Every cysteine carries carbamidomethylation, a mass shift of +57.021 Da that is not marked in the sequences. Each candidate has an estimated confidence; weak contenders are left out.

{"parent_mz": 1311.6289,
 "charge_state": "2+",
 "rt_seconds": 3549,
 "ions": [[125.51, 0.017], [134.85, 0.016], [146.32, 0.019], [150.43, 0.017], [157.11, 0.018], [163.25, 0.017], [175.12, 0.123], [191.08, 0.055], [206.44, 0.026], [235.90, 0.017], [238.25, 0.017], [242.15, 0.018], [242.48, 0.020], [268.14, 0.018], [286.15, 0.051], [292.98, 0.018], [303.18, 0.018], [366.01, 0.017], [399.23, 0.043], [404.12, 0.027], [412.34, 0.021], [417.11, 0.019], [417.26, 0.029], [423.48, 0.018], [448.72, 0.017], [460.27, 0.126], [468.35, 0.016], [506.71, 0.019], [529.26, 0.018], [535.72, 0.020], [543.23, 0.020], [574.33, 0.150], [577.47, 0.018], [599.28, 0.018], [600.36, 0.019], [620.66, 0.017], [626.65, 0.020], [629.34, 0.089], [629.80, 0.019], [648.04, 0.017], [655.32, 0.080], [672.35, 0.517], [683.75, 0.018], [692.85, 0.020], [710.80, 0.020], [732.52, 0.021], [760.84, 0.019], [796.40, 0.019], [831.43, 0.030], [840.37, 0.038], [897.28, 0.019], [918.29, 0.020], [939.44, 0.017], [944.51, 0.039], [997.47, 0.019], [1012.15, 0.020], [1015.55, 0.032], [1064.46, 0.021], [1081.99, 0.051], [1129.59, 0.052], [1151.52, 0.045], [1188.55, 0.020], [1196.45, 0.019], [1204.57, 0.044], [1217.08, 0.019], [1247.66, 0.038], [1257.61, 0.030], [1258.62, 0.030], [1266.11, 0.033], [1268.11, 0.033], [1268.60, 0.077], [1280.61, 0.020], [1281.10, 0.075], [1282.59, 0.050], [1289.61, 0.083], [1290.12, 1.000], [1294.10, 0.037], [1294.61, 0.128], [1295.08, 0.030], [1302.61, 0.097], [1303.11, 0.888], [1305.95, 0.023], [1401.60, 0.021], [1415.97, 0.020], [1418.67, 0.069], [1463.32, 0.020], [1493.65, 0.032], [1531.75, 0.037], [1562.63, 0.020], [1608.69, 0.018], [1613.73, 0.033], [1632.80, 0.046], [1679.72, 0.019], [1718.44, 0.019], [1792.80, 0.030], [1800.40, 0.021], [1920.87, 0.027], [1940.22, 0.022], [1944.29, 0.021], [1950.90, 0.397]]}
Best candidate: [Carbamyl]-FLRPDGTCTLCENALQEGTLQR (near certain, 99%)
Elemental formula: C108H176N34O38S2
Precursor mass error: +4.1 ppm
Intensity explained: 52%
Neutral mass: 2621.243 Da
Fragment matches: 157.11 y1-H2O | 175.12 y1 | 191.08 b1 | 242.15 LQ internal | 286.15 b2-H2O | 303.18 y2 | 399.23 y3-NH3 | 404.12 CEN internal | 460.27 b3 | 574.33 y5 | 655.32 b5-NH3 | 672.35 b5 | 831.43 y7 | 944.51 y8 | 1015.55 y9 | 1081.99 y19^2 | 1129.59 y10 | 1151.52 b20-H2O^2 | 1204.57 b10 | 1258.62 y11 | 1302.61 precursor-H2O^2 | 1303.11 precursor-NH3^2 | 1418.67 y12 | 1493.65 b12 | 1531.75 y13 | 1632.80 y14 | 1950.90 y17

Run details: The sample is from Homo sapiens. The proteins had been digested by trypsin. The experiment used HCD for fragmentation.